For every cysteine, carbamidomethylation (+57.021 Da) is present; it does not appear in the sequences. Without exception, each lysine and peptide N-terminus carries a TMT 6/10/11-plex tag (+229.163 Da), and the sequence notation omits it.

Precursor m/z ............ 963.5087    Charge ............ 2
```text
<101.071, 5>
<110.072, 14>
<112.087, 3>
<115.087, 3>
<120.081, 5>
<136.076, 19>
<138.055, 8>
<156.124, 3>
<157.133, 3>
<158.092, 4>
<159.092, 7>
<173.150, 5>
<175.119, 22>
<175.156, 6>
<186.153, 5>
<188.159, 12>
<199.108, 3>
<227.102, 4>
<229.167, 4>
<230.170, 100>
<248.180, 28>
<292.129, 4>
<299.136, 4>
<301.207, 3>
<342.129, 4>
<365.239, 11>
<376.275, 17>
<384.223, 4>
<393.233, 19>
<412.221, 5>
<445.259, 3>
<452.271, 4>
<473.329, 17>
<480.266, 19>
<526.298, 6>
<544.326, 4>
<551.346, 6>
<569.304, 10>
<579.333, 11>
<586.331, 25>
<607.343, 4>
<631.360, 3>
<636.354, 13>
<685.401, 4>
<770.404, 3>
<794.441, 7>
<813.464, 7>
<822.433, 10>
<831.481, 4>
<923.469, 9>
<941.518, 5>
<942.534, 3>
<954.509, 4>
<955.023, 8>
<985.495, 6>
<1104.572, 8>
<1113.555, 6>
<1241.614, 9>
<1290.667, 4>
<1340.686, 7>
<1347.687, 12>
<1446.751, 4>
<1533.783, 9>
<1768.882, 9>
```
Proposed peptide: YSVGWYQQVPGSGLR, 99%
Formula: C86[13C]4H133N22[15N]O24
Calculated monoisotopic mass: 1924.9998 Da
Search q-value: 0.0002
From protein: Ig lamda chain variable region (A0A6B9SEF7)
Protein positions: 34-48
Measured neutral mass: 1925.003 Da
Assignments: 175.119 y1, 586.331 y6, 685.401 y7, 813.464 y8, 941.518 y9, 1104.572 y10, 1290.667 y11, 1347.687 y12, 1446.751 y13, 1533.783 y14, 393.233 b1, 480.266 b2, 579.333 b3, 636.354 b4, 822.433 b5, 985.495 b6, 1113.555 b7, 1241.614 b8, 1340.686 b9, 158.092 y1-NH3, 569.304 y6-NH3, 365.239 a1, 452.271 a2, 551.346 a3, 794.441 a5, 954.509 parent-H2O(2+), 292.129 internal YQ, 299.136 internal PGSG, 412.221 internal PGSGL, 101.071 Q immonium, 112.087 R-NH3 immonium, 136.076 Y immonium, 159.092 W immonium, 230.170 cleaved tag

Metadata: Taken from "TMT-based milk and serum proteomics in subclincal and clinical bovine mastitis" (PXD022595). Sample from Bos taurus. Conditions of this sample: material: serum. Proteolysis was carried out with trypsin. Which instrument? Q Exactive.